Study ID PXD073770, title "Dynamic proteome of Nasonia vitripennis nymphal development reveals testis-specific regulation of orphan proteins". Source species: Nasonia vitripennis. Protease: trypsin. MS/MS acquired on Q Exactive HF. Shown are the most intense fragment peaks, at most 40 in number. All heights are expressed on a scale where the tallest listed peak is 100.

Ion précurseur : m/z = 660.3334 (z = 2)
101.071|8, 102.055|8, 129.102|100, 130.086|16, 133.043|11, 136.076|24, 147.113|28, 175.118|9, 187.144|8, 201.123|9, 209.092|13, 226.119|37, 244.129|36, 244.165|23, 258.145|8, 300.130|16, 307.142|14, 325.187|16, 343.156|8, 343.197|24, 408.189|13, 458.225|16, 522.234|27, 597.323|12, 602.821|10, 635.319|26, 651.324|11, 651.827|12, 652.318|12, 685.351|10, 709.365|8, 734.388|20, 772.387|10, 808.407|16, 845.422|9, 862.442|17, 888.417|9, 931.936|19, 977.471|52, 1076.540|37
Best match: DKVDQVINTC(cam)K - 99%
Mods: carbamidomethylation on C10 | Molecular formula: C54H94N16O20S | Precursor error: -2.2 ppm | Intensity explained: 72% | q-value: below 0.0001 | Protein: Putative odorant binding protein 18 (OBP18, G8B1M3) | Protein positions: 96-106
Identified fragments:
101.071|8 "immonium Q", 102.055|8 "unknown", 129.102|100 "y1-H2O+", 130.086|16 "y1-NH3+", 133.043|11 "immonium C(cam)", 136.076|24 "unknown", 147.113|28 "y1+", 175.118|9 "unknown", 187.144|8 "unknown", 201.123|9 "unknown", 209.092|13 "unknown", 226.119|37 "b2-H2O+", 244.129|36 "b2+", 244.165|23 "unknown", 258.145|8 "unknown", 300.130|16 "unknown", 307.142|14 "y2+", 325.187|16 "b3-H2O+", 343.156|8 "unknown", 343.197|24 "b3+", 408.189|13 "y3+", 458.225|16 "b4+", 522.234|27 "y4+", 597.323|12 "unknown", 602.821|10 "y10++", 635.319|26 "y5+", 651.324|11 "parent-H2O++", 651.827|12 "parent-NH3++", 652.318|12 "unknown", 685.351|10 "b6+", 709.365|8 "unknown", 734.388|20 "y6+", 772.387|10 "unknown", 808.407|16 "unknown", 845.422|9 "y7-NH3+", 862.442|17 "y7+", 888.417|9 "unknown", 931.936|19 "unknown", 977.471|52 "y8+", 1076.540|37 "y9+"